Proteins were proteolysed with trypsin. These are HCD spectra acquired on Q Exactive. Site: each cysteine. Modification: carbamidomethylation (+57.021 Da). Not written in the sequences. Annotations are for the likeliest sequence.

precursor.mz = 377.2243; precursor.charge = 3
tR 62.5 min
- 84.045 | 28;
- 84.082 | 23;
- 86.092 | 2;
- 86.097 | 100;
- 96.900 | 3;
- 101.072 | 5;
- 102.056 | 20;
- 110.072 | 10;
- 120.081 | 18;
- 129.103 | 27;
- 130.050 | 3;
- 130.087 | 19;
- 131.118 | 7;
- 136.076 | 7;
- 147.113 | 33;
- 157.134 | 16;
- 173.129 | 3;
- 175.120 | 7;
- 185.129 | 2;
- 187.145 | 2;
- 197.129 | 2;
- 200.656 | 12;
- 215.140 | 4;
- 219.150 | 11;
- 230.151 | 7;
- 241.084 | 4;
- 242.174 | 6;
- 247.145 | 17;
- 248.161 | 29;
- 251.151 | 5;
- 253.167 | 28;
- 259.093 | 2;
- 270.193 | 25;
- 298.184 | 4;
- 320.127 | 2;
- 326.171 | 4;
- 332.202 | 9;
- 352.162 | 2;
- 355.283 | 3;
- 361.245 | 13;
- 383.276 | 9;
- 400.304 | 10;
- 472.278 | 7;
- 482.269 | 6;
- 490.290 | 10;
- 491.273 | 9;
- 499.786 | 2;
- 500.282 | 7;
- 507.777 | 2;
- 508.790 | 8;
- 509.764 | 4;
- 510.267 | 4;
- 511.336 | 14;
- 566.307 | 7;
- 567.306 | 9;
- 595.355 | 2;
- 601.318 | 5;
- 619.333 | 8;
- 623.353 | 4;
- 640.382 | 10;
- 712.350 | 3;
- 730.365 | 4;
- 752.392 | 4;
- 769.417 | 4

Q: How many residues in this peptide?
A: 9 residues in total.

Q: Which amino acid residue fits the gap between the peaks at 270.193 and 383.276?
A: Observed difference: 113.083. Matching residue: leucine or isoleucine (L/I). Residue mass: 113.084.

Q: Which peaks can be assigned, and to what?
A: [(147.113, "y1 +K"), (248.161, "y2 +T"), (361.245, "y3 +I"), (490.290, "y4 +E"), (619.333, "y5 +E"), (508.790, "y8²⁺ +RLQ"), (270.193, "b2 +LR"), (383.276, "b3 +L"), (511.336, "b4 +Q"), (640.382, "b5 +E"), (769.417, "b6 +E"), (129.103, "y1-H2O"), (130.087, "y1-NH3"), (230.151, "y2-H2O"), (472.278, "y4-H2O"), (601.318, "y5-H2O"), (730.365, "y6-NH3"), (499.786, "y8-H2O²⁺"), (500.282, "y8-NH3²⁺"), (253.167, "b2-NH3"), (623.353, "b5-NH3"), (752.392, "b6-NH3"), (355.283, "a3"), (187.145, "int(IT-CO)"), (197.129, "int(IT-H2O)"), (215.140, "int(IT)"), (241.084, "int(EE-H2O)"), (259.093, "int(EE)"), (84.045, "imm. E-H2O"), (84.082, "imm. K-NH3"), (86.097, "imm. L/I"), (101.072, "imm. Q"), (102.056, "imm. E")]

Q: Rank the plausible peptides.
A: LRLQEEITK
Confidence: 99%

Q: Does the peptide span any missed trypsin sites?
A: No cut occurred after R2, so the count is 1.